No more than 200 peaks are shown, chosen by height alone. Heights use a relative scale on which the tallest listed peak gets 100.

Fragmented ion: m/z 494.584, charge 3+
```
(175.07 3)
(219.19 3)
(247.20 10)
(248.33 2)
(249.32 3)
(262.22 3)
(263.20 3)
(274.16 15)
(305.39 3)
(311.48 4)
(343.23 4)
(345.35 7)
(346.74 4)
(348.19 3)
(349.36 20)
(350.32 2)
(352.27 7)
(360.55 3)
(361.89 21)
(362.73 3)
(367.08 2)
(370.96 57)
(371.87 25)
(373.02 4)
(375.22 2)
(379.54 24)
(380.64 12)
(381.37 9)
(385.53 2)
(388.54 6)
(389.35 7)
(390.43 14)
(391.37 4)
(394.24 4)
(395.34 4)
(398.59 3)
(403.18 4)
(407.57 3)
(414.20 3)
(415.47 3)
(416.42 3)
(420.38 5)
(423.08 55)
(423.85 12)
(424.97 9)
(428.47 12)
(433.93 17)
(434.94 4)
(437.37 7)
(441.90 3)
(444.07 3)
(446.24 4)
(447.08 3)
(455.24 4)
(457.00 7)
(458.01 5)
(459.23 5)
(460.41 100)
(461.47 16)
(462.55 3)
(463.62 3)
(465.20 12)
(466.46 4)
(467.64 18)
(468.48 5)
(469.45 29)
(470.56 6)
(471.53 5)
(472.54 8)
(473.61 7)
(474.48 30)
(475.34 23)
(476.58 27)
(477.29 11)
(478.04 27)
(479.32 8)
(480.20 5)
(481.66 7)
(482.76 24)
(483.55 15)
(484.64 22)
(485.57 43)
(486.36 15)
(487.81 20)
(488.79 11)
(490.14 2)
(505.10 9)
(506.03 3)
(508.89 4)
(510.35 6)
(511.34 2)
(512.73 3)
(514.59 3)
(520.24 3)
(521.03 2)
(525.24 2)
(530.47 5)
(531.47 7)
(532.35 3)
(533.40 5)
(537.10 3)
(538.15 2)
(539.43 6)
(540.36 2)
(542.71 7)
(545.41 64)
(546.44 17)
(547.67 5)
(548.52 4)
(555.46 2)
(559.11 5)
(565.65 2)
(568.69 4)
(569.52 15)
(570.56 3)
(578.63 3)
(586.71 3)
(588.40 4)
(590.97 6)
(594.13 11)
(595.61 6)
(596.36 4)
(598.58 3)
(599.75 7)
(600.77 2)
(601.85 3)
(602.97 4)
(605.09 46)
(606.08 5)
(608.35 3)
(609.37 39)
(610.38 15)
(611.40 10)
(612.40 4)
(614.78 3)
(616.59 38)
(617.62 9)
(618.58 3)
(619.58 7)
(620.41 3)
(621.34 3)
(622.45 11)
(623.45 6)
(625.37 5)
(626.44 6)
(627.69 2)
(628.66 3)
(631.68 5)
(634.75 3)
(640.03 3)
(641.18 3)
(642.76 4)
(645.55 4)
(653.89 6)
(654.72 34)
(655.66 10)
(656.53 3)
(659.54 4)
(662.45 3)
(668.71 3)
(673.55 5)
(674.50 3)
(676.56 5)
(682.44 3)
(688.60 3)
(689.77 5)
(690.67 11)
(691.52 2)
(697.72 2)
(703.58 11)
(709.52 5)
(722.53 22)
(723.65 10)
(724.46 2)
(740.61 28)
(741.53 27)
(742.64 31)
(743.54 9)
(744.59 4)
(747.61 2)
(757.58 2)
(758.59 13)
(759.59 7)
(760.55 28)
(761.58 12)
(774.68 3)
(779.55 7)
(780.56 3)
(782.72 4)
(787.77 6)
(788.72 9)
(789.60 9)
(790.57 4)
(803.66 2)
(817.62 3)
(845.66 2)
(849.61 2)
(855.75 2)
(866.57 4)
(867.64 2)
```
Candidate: HGEADVIGSAAEAVR
Conf.: near certain
Mods: none | Calculated monoisotopic mass: 1480.7270 Da | Observed mass: 1480.730 Da
Ion assignments:
| m/z | ion |
|---|---|
| 345.35 | y3 |
| 361.89 | b7^2 |
| 390.43 | b8^2 |
| 395.34 | b4 |
| 433.93 | b9^2 |
| 460.41 | b10-H2O^2 |
| 469.45 | b10^2 |
| 474.48 | y4 |
| 505.10 | b11^2 |
| 510.35 | b5 |
| 511.34 | b5 isotope |
| 545.41 | y5 |
| 546.44 | y5 isotope |
| 569.52 | b12^2 |
| 605.09 | b13^2 |
| 609.37 | b6 |
| 610.38 | b6 isotope |
| 616.59 | y6 |
| 617.62 | y6 isotope |
| 654.72 | b14^2 |
| 703.58 | y7 |
| 722.53 | b7 |
| 723.65 | b7 isotope |
| 760.55 | y8 |
| 761.58 | y8 isotope |
| 779.55 | b8 |
| 780.56 | b8 isotope |
| 866.57 | b9 |
| 867.64 | b9 isotope |

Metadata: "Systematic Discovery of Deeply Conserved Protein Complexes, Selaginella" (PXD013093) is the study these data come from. Species: Selaginella moellendorffii. Sample details: run type: fraction series; material: green tissue; extract: native protein extract, size exclusion chromatography; fraction: SEC fraction 04. The enzyme used for digestion was trypsin. Data were collected on Orbitrap Fusion Lumos. Fragment tolerance: 0.5 m/z.